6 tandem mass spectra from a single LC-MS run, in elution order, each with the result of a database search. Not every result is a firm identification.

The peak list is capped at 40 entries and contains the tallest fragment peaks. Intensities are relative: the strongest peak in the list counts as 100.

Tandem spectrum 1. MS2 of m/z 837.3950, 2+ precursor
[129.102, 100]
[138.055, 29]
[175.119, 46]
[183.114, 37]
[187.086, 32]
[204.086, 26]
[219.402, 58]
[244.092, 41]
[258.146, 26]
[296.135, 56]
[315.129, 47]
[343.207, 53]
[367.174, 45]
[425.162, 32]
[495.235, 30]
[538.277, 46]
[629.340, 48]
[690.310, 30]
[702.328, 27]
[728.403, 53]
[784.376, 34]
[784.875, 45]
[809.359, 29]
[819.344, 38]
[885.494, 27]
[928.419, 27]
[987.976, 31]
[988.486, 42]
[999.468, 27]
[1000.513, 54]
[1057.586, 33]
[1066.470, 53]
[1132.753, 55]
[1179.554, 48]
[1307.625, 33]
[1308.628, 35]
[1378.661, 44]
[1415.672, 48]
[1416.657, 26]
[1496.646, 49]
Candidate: ASHAQLGDAYDQEIR
Estimated confidence: highly likely, 90%
Could also be: none close
Intensity explained: 26%
Peptide ends: one end was not made by the enzyme
Ion assignments:
[129.102, 100] <?>
[138.055, 29] <?>
[175.119, 46] <y1>
[183.114, 37] <?>
[187.086, 32] <?>
[204.086, 26] <?>
[219.402, 58] <?>
[244.092, 41] <GDA internal>
[258.146, 26] <?>
[296.135, 56] <b3>
[315.129, 47] <?>
[343.207, 53] <?>
[367.174, 45] <b4>
[425.162, 32] <?>
[495.235, 30] <b5>
[538.277, 46] <?>
[629.340, 48] <?>
[690.310, 30] <?>
[702.328, 27] <?>
[728.403, 53] <?>
[784.376, 34] <?>
[784.875, 45] <?>
[809.359, 29] <?>
[819.344, 38] <?>
[885.494, 27] <?>
[928.419, 27] <?>
[987.976, 31] <?>
[988.486, 42] <?>
[999.468, 27] <?>
[1000.513, 54] <?>
[1057.586, 33] <?>
[1066.470, 53] <y9>
[1132.753, 55] <?>
[1179.554, 48] <y10>
[1307.625, 33] <y11>
[1308.628, 35] <y11 iso1>
[1378.661, 44] <y12>
[1415.672, 48] <?>
[1416.657, 26] <?>
[1496.646, 49] <?>

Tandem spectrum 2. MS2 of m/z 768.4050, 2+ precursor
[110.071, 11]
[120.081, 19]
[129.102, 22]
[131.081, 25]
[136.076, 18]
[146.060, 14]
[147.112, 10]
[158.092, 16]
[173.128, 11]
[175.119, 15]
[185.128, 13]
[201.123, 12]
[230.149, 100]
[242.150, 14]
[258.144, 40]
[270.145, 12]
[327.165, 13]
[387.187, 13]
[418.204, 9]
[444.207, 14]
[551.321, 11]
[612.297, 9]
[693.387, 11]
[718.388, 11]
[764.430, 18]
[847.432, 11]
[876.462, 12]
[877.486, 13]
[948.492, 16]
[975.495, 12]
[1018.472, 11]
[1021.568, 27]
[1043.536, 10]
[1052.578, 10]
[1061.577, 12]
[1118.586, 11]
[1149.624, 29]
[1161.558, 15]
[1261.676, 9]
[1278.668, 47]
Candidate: (+57.02)-TVEGAGSIAAATGFVK
Estimated confidence: about even, 60%
Could also be: none close
Ion assignments:
[110.071, 11] <?>
[120.081, 19] <imm F>
[129.102, 22] <y1-H2O>
[131.081, 25] <a1>
[136.076, 18] <?>
[146.060, 14] <?>
[147.112, 10] <y1>
[158.092, 16] <?>
[173.128, 11] <SI-CO internal>
[175.119, 15] <?>
[185.128, 13] <IA internal>
[201.123, 12] <SI internal>
[230.149, 100] <a2>
[242.150, 14] <?>
[258.144, 40] <b2>
[270.145, 12] <?>
[327.165, 13] <?>
[387.187, 13] <b3>
[418.204, 9] <?>
[444.207, 14] <b4>
[551.321, 11] <y5>
[612.297, 9] <?>
[693.387, 11] <y7>
[718.388, 11] <?>
[764.430, 18] <y8>
[847.432, 11] <?>
[876.462, 12] <?>
[877.486, 13] <?>
[948.492, 16] <?>
[975.495, 12] <?>
[1018.472, 11] <?>
[1021.568, 27] <y11>
[1043.536, 10] <?>
[1052.578, 10] <?>
[1061.577, 12] <?>
[1118.586, 11] <?>
[1149.624, 29] <y13>
[1161.558, 15] <?>
[1261.676, 9] <?>
[1278.668, 47] <y14>

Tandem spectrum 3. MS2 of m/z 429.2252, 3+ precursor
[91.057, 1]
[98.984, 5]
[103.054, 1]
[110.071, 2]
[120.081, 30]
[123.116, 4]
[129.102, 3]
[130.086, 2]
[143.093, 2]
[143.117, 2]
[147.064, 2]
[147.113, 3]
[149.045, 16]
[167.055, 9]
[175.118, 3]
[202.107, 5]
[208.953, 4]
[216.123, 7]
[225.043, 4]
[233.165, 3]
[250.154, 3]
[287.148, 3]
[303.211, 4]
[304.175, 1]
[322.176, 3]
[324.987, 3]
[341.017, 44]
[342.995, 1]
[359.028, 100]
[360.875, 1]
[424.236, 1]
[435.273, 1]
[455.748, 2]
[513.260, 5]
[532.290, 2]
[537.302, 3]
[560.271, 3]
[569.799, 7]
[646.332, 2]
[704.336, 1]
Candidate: FLDRDGFLFR
Estimated confidence: about even, 55%
Could also be: FIDRDGFLFR (less likely, 35%)
The sequence fits with Ile and with Leu.
Ion assignments for the leading candidate:
[91.057, 1] <?>
[98.984, 5] <?>
[103.054, 1] <?>
[110.071, 2] <?>
[120.081, 30] <imm F>
[123.116, 4] <?>
[129.102, 3] <?>
[130.086, 2] <?>
[143.093, 2] <?>
[143.117, 2] <?>
[147.064, 2] <?>
[147.113, 3] <?>
[149.045, 16] <?>
[167.055, 9] <?>
[175.118, 3] <y1>
[202.107, 5] <?>
[208.953, 4] <?>
[216.123, 7] <?>
[225.043, 4] <?>
[233.165, 3] <a2>
[250.154, 3] <?>
[287.148, 3] <?>
[303.211, 4] <?>
[304.175, 1] <y2-H2O>
[322.176, 3] <?>
[324.987, 3] <?>
[341.017, 44] <?>
[342.995, 1] <?>
[359.028, 100] <?>
[360.875, 1] <?>
[424.236, 1] <?>
[435.273, 1] <y3>
[455.748, 2] <y7^2>
[513.260, 5] <y8^2>
[532.290, 2] <b4>
[537.302, 3] <?>
[560.271, 3] <?>
[569.799, 7] <y9^2>
[646.332, 2] <?>
[704.336, 1] <b6>

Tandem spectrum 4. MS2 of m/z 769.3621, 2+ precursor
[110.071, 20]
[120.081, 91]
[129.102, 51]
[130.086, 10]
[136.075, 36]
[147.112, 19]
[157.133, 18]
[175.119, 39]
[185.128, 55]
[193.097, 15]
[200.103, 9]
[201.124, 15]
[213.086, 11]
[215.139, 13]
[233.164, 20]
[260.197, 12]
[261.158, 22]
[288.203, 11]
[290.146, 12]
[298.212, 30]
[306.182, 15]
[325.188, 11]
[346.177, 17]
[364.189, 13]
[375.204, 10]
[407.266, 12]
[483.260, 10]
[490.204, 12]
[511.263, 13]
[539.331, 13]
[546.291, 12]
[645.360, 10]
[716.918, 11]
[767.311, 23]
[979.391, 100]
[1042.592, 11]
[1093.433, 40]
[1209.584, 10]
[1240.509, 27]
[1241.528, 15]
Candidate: LALFNPDVC(+57.02)W(+31.99)DR
Estimated confidence: highly likely, 90%
Could also be: none close
Intensity explained: 57%
Ion assignments:
[110.071, 20] <?>
[120.081, 91] <imm F>
[129.102, 51] <?>
[130.086, 10] <?>
[136.075, 36] <?>
[147.112, 19] <?>
[157.133, 18] <a2>
[175.119, 39] <y1>
[185.128, 55] <b2>
[193.097, 15] <?>
[200.103, 9] <?>
[201.124, 15] <?>
[213.086, 11] <PD internal>
[215.139, 13] <?>
[233.164, 20] <LF-CO internal>
[260.197, 12] <?>
[261.158, 22] <LF internal>
[288.203, 11] <?>
[290.146, 12] <y2>
[298.212, 30] <b3>
[306.182, 15] <?>
[325.188, 11] <?>
[346.177, 17] <?>
[364.189, 13] <?>
[375.204, 10] <LFN internal>
[407.266, 12] <?>
[483.260, 10] <?>
[490.204, 12] <y7^2>
[511.263, 13] <?>
[539.331, 13] <?>
[546.291, 12] <?>
[645.360, 10] <?>
[716.918, 11] <?>
[767.311, 23] <y5>
[979.391, 100] <y7>
[1042.592, 11] <?>
[1093.433, 40] <y8>
[1209.584, 10] <?>
[1240.509, 27] <y9>
[1241.528, 15] <?>

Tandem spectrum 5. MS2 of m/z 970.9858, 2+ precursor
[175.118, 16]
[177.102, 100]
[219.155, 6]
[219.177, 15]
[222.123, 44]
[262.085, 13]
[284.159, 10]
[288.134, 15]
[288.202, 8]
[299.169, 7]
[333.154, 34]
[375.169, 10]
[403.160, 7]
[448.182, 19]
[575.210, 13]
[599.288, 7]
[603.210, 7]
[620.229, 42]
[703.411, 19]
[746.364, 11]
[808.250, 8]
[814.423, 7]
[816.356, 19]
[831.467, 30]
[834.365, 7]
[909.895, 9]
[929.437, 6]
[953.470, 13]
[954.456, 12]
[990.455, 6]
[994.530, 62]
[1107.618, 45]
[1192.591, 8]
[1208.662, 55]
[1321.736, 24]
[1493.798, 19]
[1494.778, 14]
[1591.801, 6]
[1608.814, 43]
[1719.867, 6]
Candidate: (+57.02)-FQDGDLTLYQSNTILR
Estimated confidence: about even, 60%
Could also be: none close
Ion assignments:
[175.118, 16] <y1>
[177.102, 100] <a1>
[219.155, 6] <?>
[219.177, 15] <?>
[222.123, 44] <?>
[262.085, 13] <?>
[284.159, 10] <?>
[288.134, 15] <?>
[288.202, 8] <y2>
[299.169, 7] <?>
[333.154, 34] <b2>
[375.169, 10] <?>
[403.160, 7] <?>
[448.182, 19] <b3>
[575.210, 13] <?>
[599.288, 7] <?>
[603.210, 7] <b5-NH3>
[620.229, 42] <b5>
[703.411, 19] <y6>
[746.364, 11] <?>
[808.250, 8] <?>
[814.423, 7] <?>
[816.356, 19] <b7-H2O>
[831.467, 30] <y7>
[834.365, 7] <b7>
[909.895, 9] <?>
[929.437, 6] <b8-H2O>
[953.470, 13] <?>
[954.456, 12] <?>
[990.455, 6] <?>
[994.530, 62] <y8>
[1107.618, 45] <y9>
[1192.591, 8] <?>
[1208.662, 55] <y10>
[1321.736, 24] <y11>
[1493.798, 19] <y13>
[1494.778, 14] <?>
[1591.801, 6] <y14-NH3>
[1608.814, 43] <y14>
[1719.867, 6] <y15-NH3>

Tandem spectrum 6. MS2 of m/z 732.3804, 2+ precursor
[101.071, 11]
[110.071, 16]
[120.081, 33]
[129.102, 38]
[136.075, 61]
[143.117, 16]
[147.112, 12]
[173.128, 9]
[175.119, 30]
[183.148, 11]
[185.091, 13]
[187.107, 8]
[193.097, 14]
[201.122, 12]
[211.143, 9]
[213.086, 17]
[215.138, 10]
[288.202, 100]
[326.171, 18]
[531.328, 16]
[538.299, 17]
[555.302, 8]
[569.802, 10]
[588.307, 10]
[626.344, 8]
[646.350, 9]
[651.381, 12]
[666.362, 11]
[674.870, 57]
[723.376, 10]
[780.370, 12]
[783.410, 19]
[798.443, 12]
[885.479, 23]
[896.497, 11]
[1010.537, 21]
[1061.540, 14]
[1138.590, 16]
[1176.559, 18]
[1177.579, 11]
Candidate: DPLQNLHDKDLR
Estimated confidence: almost certain, 99%
Could also be: none close
Intensity explained: 58%
Peptide ends: one end was not made by the enzyme
Ion assignments:
[101.071, 11] <imm Q>
[110.071, 16] <imm H>
[120.081, 33] <?>
[129.102, 38] <?>
[136.075, 61] <?>
[143.117, 16] <?>
[147.112, 12] <?>
[173.128, 9] <?>
[175.119, 30] <y1>
[183.148, 11] <PL-CO internal>
[185.091, 13] <a2>
[187.107, 8] <?>
[193.097, 14] <?>
[201.122, 12] <?>
[211.143, 9] <PL internal>
[213.086, 17] <b2>
[215.138, 10] <?>
[288.202, 100] <y2>
[326.171, 18] <b3>
[531.328, 16] <y4>
[538.299, 17] <?>
[555.302, 8] <?>
[569.802, 10] <y9^2>
[588.307, 10] <?>
[626.344, 8] <y10^2>
[646.350, 9] <y5>
[651.381, 12] <?>
[666.362, 11] <y11-NH3^2>
[674.870, 57] <y11^2>
[723.376, 10] <p-H2O^2>
[780.370, 12] <?>
[783.410, 19] <y6>
[798.443, 12] <?>
[885.479, 23] <?>
[896.497, 11] <y7>
[1010.537, 21] <y8>
[1061.540, 14] <b9>
[1138.590, 16] <y9>
[1176.559, 18] <b10>
[1177.579, 11] <?>

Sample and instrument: Source species: Homo sapiens. Recorded for this sample: material: frontal cortex; clinical group: normal. Digestion: trypsin. Data were collected with HCD fragmentation on Q Exactive HF.